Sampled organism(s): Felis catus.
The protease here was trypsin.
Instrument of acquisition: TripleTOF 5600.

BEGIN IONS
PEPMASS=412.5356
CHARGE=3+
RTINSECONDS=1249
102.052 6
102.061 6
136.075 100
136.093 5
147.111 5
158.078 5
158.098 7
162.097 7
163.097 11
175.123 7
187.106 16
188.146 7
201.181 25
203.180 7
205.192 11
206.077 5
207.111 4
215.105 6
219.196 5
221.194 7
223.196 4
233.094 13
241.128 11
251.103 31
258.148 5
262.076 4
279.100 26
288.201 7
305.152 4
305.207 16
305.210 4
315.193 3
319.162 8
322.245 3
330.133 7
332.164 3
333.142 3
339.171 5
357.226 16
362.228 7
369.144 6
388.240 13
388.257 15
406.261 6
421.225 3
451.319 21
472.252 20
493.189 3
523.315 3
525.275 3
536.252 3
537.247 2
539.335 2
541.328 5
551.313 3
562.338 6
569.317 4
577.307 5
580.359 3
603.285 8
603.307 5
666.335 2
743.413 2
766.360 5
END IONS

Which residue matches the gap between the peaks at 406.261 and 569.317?
The spacing comes out at 163.056. That corresponds to tyrosine (Y), residue mass 163.063.

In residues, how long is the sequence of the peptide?
The peptide has 7 residues.

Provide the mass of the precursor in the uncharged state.
It comes to 1234.585 Da, via (m/z − 1.00728) × 3.

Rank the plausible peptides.
(+304.21)-TYMDVM(+15.99)R
Match confidence: probable

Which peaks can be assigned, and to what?
136.08,Imm-Y
305.21,intact tag
357.23,y3-CH4SO
406.26,b1
421.23,y3
472.25,y4-CH4SO
536.25,y4
541.33,a2
551.31,b2-H2O
569.32,b2
766.36,y6-CH4SO

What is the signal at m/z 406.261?
The ion b1 gives the peak at m/z 406.261; it corresponds to the first residue (T), charge 1+.

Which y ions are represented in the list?
y3 and y4.

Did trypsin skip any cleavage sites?
No site was missed.